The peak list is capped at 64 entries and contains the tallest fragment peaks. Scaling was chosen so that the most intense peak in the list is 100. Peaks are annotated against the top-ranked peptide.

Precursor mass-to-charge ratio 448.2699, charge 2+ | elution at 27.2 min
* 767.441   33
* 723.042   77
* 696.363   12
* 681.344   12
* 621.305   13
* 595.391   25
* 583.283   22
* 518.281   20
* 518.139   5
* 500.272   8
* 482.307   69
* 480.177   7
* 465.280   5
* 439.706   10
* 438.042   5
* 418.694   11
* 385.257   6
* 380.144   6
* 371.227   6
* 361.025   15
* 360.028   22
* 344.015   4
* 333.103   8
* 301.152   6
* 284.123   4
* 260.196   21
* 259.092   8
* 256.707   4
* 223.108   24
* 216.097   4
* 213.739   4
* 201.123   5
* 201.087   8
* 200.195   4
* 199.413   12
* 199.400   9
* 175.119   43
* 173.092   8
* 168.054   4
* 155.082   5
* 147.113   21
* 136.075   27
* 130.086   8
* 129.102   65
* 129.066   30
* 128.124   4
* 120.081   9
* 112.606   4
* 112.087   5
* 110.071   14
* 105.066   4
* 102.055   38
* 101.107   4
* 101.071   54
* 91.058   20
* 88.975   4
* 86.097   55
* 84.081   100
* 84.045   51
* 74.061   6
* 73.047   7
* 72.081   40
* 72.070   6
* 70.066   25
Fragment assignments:
* 175.119 = y1 +R
* 385.257 = y3 +PI
* 482.307 = y4 +P
* 595.391 = y5 +I
* 767.441 = y7 +GD
* 301.152 = b3 +KGD
* 465.280 = y4-NH3
* 284.123 = b3-NH3
* 101.107 = a1
* 70.066 = imm P
* 84.081 = imm K-NH3
* 86.097 = imm L/I
* 112.087 = imm R-NH3
Suggested sequence: KGDIPPIR, 99%
Chemical formula: C40H70N12O11
Calculated monoisotopic mass: 894.5287 Da
Matched intensity: 32%
Bonds covered: 5 of 7
Order not shown by the fragments: G2-D3, P6-I7

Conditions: The analysed material came from Schistosoma mansoni. Experimental condition: material: esophageal fragment of adult worm; time: adult, 45 days after mouse infection. Digest: trypsin. Acquisition instrument: Q Exactive HF.